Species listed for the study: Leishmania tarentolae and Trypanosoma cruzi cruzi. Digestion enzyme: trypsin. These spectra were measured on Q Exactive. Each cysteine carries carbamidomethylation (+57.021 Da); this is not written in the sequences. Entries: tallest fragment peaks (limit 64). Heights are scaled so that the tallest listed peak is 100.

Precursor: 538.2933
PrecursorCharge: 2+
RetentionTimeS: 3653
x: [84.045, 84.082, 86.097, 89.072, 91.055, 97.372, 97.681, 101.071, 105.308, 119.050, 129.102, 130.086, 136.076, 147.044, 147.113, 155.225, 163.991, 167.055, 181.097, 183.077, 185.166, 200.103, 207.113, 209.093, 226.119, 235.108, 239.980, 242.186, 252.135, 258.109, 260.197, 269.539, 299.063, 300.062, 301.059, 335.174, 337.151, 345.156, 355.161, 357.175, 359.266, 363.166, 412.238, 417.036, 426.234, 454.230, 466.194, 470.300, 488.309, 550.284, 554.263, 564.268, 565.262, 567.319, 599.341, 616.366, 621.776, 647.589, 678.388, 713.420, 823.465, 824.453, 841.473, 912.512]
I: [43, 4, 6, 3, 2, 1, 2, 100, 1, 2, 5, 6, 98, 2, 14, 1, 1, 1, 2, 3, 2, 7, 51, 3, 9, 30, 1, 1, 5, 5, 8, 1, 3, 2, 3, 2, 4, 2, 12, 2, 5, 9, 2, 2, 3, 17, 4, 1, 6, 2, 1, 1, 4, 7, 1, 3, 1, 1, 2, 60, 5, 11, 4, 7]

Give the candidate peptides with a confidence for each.
YAQPQEVLK
Match confidence: 99%
Competing matches: -

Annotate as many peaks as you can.
y1: 147.11
y2: 260.20
y3: 359.27
y4: 488.31
y5: 616.37
y6: 713.42
y7: 841.47
y8: 912.51
b2: 235.11
b3: 363.17
y1-H2O: 129.10
y1-NH3: 130.09
y2-H2O: 242.19
y4-H2O: 470.30
y5-NH3: 599.34
y7-H2O: 823.47
y7-NH3: 824.45
y7-H2O 2+: 412.24
b3-H2O: 345.16
a2: 207.11
a3: 335.17
int. AQ: 200.10
int. QP: 226.12
int. QE: 258.11
int. PQE-H2O: 337.15
int. PQE: 355.16
int. QEV: 357.18
int. PQEV: 454.23
Imm-E-H2O: 84.05
Imm-K-NH3: 84.08
Imm-L/I: 86.10
Imm-Q: 101.07
Imm-Y: 136.08

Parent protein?
Uncharacterized protein (LtaPh_2719700, A0A640KKQ5, Leishmania tarentolae), residues 729 to 737.